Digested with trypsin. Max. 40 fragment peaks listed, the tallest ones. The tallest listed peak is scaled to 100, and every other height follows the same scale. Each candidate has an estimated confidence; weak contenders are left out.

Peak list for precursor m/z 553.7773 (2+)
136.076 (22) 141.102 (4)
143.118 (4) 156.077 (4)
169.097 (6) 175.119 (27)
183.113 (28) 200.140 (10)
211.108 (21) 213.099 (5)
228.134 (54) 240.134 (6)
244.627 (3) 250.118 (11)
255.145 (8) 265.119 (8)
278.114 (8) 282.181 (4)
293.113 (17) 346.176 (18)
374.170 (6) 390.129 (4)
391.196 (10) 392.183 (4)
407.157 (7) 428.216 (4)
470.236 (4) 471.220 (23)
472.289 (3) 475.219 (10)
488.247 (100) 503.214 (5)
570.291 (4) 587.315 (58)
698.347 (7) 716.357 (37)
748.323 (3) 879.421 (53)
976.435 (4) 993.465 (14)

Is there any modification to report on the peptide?
None.

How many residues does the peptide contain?
Residues: 9.

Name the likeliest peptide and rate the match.
* LNYEVPSER, probability 99%

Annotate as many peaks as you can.
175.119 = y1, 488.247 = y4, 244.627 = y4(2+), 587.315 = y5, 879.421 = y7, 993.465 = y8, 228.134 = b2, 391.196 = b3, 716.357 = b6, 470.236 = y4-H2O, 471.220 = y4-NH3, 570.291 = y5-NH3, 976.435 = y8-NH3, 211.108 = b2-NH3, 374.170 = b3-NH3, 503.214 = b4-NH3, 698.347 = b6-H2O, 200.140 = a2, 250.118 = int. NY-CO, 265.119 = int. YE-CO, 278.114 = int. NY, 293.113 = int. YE, 392.183 = int. YEV, 407.157 = int. NYE, 136.076 = immonium Y

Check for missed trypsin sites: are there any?
None present.